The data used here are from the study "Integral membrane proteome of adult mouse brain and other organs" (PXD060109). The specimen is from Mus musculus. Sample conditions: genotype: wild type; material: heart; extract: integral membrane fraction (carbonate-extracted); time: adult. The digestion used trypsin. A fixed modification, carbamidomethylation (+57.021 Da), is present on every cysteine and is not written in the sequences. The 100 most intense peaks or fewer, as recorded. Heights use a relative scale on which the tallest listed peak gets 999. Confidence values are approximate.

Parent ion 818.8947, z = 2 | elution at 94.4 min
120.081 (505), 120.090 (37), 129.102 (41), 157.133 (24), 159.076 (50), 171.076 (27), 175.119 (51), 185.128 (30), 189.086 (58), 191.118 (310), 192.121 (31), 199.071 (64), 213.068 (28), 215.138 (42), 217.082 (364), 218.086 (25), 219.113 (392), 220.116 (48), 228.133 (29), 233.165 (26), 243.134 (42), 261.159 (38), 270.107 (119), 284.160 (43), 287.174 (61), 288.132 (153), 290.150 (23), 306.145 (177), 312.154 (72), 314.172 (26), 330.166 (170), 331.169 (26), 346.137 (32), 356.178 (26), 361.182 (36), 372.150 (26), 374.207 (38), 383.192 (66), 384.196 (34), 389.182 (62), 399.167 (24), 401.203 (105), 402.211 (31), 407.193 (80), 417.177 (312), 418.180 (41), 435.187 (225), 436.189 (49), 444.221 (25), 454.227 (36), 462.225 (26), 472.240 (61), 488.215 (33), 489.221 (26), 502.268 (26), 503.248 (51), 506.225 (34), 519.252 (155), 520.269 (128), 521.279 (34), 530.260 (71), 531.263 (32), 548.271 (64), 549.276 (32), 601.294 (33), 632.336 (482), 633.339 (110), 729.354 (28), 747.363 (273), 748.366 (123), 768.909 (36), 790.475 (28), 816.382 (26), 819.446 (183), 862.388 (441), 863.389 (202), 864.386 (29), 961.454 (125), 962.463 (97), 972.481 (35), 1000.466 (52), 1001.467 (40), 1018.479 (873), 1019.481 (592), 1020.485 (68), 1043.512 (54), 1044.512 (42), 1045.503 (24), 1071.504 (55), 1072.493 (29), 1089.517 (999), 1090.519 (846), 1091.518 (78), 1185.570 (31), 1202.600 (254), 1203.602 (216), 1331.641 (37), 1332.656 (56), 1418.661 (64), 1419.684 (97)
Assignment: FASEIAGVDDLGTT[+27.9949]GR (0.80); else FASEIAGVDDLGT[+27.9949]TGR (0.05)
The peaks do not settle the modification site.
Precursor neutral mass: 1635.775 Da
Fragment matches (best match):
imm. F: 120.08
int. IA-28: 157.13
int. AS: 159.08
y1: 175.12
int. IA: 185.13
int. SE-28: 189.09
a2: 191.12
a2 iso1: 192.12
int. SE-18: 199.07
int. EI-28: 215.14
int. SE: 217.08
int. SE iso1: 218.09
b2: 219.11
b2 iso1: 220.12
int. AGV: 228.13
int. EI: 243.13
b3-18: 288.13
b3: 306.15
int. SEI-18: 312.15
int. EIA: 314.17
int. SEI: 330.17
int. SEI iso1: 331.17
y3: 361.18
int. ASEI: 401.20
int. ASEI iso1: 402.21
a4: 407.19
b4-18: 417.18
b4-18 iso1: 418.18
b4: 435.19
b4 iso1: 436.19
y4-18: 444.22
y4: 462.23
y5: 519.25
b5-18: 530.26
b5-18 iso1: 531.26
b5: 548.27
b5 iso1: 549.28
b6-18: 601.29
y6: 632.34
y6 iso1: 633.34
y7-18: 729.35
y7: 747.36
y7 iso1: 748.37
y8: 862.39
y8 iso1: 863.39
y8 iso2: 864.39
y9: 961.45
y9 iso1: 962.46
y10-18: 1000.47
y10-18 iso1: 1001.47
y10: 1018.48
y10 iso1: 1019.48
y10 iso2: 1020.49
y11-18: 1071.50
y11-17: 1072.49
y11: 1089.52
y11 iso1: 1090.52
y11 iso2: 1091.52
y12-17: 1185.57
y12: 1202.60
y12 iso1: 1203.60
y13: 1331.64
y13 iso1: 1332.66
y14: 1418.66